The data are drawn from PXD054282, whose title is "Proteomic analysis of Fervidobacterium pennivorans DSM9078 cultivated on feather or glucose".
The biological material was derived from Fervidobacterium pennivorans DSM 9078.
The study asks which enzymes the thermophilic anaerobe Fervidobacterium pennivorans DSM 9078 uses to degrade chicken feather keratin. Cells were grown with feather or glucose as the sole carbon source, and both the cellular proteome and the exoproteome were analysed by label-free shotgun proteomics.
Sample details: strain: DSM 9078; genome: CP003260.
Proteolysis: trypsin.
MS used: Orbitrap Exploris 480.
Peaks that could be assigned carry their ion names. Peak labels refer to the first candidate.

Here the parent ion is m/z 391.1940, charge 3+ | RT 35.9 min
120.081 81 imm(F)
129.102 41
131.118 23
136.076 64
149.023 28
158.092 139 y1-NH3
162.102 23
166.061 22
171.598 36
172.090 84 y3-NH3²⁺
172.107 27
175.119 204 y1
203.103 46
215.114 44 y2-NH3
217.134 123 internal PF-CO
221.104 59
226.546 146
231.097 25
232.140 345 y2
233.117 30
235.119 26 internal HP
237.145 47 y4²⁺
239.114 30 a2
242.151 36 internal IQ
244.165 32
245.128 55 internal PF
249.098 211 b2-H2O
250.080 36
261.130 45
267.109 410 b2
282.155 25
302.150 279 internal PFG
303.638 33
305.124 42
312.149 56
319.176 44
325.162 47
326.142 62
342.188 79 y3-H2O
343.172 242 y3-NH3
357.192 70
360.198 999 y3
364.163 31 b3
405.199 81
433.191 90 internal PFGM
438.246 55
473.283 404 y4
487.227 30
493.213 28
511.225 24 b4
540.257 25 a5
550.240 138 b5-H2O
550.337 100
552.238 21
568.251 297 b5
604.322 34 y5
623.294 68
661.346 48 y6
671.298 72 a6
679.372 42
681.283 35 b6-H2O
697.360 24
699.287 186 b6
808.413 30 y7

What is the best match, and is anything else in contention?
* EHPFGMIQGR (confidence 99%)

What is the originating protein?
ABC-type dipeptide/oligopeptide/nickel transport system, permease component (Ferpe_0612, H9UB49), residues 86 to 95.

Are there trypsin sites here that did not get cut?
No site was missed.